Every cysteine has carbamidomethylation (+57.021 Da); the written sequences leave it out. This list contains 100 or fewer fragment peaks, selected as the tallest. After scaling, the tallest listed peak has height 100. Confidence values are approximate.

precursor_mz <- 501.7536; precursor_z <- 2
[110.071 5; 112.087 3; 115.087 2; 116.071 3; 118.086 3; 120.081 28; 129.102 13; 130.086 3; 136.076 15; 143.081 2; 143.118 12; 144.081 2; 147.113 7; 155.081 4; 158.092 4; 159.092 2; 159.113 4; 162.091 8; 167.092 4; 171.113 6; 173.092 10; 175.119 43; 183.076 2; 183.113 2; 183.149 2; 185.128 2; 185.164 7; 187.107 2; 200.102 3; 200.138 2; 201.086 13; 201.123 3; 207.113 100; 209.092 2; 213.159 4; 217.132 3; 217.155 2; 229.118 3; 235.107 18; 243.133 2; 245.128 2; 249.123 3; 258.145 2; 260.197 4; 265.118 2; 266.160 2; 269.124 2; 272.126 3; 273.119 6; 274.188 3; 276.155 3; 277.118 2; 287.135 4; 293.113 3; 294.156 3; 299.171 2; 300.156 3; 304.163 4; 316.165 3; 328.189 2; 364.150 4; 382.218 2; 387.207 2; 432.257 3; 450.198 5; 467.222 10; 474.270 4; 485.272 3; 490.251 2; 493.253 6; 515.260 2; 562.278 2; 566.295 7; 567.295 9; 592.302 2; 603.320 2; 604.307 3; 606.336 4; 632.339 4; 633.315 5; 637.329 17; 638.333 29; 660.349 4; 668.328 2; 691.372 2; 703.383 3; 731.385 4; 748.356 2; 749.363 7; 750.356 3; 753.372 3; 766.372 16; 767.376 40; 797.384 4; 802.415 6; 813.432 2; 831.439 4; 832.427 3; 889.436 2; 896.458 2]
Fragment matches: 112.087 -> immonium R-NH3; 158.092 -> y1-NH3; 159.092 -> immonium W; 173.092 -> a2; 175.119 -> y1; 183.076 -> b2-H2O; 201.086 -> b2; 272.126 -> b3; 474.270 -> y4; 660.349 -> y5; 731.385 -> y6; 802.415 -> y7
Assignment: AEAAWEVAR (confidence 90%)
PTMs: none; Elemental formula: C44H67N13O14; Monoisotopic mass: 1001.4930 Da; Matched intensity: 15%; Backbone bonds with an ion: 5 of 8; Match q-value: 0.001; From protein: Corrinoid adenosyltransferase (btuR, Q1LJL7); Protein positions: 118-126; Organism: Cupriavidus metallidurans; Stretches of unproven order: A1-E2, E6-A8
Probably co-isolated: SFEAVYER (2+), giving 235.107 -> b2; 304.163 -> y2; 364.150 -> b3; 467.222 -> y3; 566.295 -> y4; 637.329 -> y5; 766.372 -> y6

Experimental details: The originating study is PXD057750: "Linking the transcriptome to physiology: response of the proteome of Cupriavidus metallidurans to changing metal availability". The sample material stems from Cupriavidus metallidurans CH34. Experimental condition: medium: Tris-buffered mineral salt medium with sodium gluconate. The protein sample was treated with trypsin for digestion. The instrument in this experiment was Orbitrap Exploris 480; ions were fragmented by HCD.